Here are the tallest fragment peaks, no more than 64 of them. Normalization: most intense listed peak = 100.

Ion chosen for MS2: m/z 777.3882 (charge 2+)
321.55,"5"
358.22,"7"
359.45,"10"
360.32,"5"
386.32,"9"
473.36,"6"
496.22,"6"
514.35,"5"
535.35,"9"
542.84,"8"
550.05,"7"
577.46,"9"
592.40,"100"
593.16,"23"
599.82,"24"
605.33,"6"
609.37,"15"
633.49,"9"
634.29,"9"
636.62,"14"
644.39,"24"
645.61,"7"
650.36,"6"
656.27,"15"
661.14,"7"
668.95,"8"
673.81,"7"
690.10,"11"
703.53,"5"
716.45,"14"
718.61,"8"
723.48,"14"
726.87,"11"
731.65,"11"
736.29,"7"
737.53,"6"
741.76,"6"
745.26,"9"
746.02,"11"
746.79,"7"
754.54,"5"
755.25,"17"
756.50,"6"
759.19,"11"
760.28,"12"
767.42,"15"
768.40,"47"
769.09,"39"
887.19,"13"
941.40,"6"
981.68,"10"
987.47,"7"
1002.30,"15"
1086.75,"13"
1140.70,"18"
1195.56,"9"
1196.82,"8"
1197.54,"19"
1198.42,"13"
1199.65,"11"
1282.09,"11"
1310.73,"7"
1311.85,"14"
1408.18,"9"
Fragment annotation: 496.22 [y4+], 609.37 [y5+ +I], 887.19 [y7+ +YD], 1140.70 [y10+ +PGV], 1197.54 [y11+ +G], 1310.73 [y12+ +I], 1195.56 [b11+], 592.40 [y5-NH3+], 550.05 [b6-H2O+], 650.36 [b7-NH3+], 386.32 [a4+], 768.40 [precursor-H2O++], 1198.42 [y11+ isotope]
Sequence: NEIGPGVYDIHSPR, 0.99
Formula: C68H104N20O22
Precursor error: -1.0 ppm
Bonds covered: 7 of 13
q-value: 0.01
From protein: 5-methyltetrahydropteroyltriglutamate--homocysteine S-methyltransferase (M408DRAFT_67761, A0A0C3AYI7)
Taxon: Serendipita vermifera
Observed mass: 1552.762 Da
Stretches of unproven order: N1-E2, P5-V7, Y8-D9, S12-R14

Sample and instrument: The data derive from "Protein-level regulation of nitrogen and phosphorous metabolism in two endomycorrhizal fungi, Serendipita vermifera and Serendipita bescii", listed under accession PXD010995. Sample: Serendipita vermifera MAFF 305830. Sample conditions: method: 2D LC-MS/MS, LTQ Orbitrap. The digestion used trypsin. Fragment m/z values are accurate only to about 0.5.